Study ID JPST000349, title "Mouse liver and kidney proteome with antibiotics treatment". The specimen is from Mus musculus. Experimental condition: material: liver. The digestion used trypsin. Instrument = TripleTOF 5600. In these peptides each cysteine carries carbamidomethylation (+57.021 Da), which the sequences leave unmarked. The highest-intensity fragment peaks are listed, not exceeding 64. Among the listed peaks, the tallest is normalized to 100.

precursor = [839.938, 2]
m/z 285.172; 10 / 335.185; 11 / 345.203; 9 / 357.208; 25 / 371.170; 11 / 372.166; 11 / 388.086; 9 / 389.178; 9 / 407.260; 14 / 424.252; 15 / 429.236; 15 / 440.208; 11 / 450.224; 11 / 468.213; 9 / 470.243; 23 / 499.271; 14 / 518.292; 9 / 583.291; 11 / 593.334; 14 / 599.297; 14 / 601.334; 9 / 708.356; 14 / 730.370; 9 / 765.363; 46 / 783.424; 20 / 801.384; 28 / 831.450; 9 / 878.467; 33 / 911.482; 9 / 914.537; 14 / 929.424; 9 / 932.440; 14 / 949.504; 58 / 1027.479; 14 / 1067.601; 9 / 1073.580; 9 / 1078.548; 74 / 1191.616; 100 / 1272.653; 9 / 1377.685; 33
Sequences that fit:
1. MGISVLEALGDGEFIK - almost certain
Formula: C75H123N17O24S | Share of listed intensity explained: 56% | Backbone bonds with an ion: 9 of 15 | Protein match: Phosphoenolpyruvate carboxykinase, cytosolic [GTP] (Pck1, Q9Z2V4) | Protein positions: 176-191 | Organism: Mus musculus | Order taken from the database: M1-S4, G12-E13, F14-K16
Assignments:
ion	m/z
y11	1191.616
y10	1078.548
y9	949.504
y7	765.363
y8	878.467
b5-H2O	470.243
y6	708.356
y3	407.260
y5	593.334
b4-H2O	371.170
b4	389.178
y4-H2O	518.292
b6	601.334
b7	730.370
y12-H2O	1272.653